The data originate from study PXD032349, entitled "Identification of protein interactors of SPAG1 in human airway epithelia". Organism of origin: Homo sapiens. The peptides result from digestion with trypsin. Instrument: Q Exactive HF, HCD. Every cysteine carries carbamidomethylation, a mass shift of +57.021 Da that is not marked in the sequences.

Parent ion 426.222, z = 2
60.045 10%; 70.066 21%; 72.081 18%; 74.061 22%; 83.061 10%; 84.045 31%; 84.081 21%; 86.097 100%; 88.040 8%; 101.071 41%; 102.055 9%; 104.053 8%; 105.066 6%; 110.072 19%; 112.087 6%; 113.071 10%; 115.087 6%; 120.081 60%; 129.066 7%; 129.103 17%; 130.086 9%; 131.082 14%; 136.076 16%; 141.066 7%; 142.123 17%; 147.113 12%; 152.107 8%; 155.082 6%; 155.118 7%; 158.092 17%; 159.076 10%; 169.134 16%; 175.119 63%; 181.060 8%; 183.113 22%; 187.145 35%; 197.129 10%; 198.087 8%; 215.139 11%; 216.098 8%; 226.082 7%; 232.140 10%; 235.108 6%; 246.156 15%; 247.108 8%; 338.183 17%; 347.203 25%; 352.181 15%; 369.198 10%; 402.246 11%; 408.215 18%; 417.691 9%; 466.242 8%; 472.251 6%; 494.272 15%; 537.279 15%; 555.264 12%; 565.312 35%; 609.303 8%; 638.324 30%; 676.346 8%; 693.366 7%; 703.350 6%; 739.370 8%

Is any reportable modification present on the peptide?
None.

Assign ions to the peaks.
y1 +R: 175.119
y3 +NI: 402.246
y4 +Y: 565.312
y5 +Q: 693.366
b2 +AS: 159.076
y1-NH3: 158.092
y5-NH3: 676.346
b2-H2O: 141.066
a2: 131.082
immonium S: 60.045
immonium Q-NH3: 84.045
immonium L/I: 86.097
immonium Q: 101.071
immonium R-NH3: 112.087
immonium Y: 136.076

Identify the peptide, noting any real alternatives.
  ASQYNIR | 0.95
Further peaks fit a co-eluting peptide: LTTAQYR/2 at m/z 426.73, with b2 215.139, y2 338.183, y3 466.242, y4 537.279, y5 638.324, y6 739.370